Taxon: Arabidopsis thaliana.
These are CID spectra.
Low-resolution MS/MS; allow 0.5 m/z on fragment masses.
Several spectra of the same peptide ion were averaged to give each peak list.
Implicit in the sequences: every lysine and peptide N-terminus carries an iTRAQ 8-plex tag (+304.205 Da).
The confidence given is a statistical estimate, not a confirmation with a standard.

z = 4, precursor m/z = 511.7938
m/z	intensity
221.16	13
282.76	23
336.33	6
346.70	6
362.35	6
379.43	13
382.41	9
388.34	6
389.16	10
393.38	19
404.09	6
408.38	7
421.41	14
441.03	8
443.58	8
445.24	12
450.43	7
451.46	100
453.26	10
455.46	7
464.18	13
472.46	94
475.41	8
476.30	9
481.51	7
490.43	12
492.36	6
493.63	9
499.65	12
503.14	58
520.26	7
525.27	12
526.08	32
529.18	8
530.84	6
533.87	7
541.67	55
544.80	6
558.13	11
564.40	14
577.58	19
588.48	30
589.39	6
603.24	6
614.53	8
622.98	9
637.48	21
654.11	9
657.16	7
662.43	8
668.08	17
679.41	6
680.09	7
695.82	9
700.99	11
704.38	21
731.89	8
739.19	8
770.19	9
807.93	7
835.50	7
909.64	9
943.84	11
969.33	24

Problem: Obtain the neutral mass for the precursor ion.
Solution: A neutral mass of 2043.146 Da follows from (m/z − 1.00728) × 4.

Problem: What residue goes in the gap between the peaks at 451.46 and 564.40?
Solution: Difference 112.94, in line with leucine or isoleucine (L/I) (residue mass 113.08).

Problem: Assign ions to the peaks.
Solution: 451.46 = y1, 472.46 = b3-H2O, 282.76 = y2²⁺, 704.38 = y10²⁺, 637.48 = b4, 668.08 = b11-H2O²⁺, 564.40 = y2, 490.43 = b3, 654.11 = y9²⁺, 362.35 = b1

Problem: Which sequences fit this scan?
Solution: GGAFTGEISVEQLK
Certainty: 99%

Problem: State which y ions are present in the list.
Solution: y1, y2, y9 and y10.

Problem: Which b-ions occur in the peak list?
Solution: b1, b3 and b4.

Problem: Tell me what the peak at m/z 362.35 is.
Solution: m/z 362.35 is b1: the first residue (G), charge 1+.

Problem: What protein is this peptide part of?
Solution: Triosephosphate isomerase, chloroplastic (TIM, Q9SKP6), residues 131 to 144.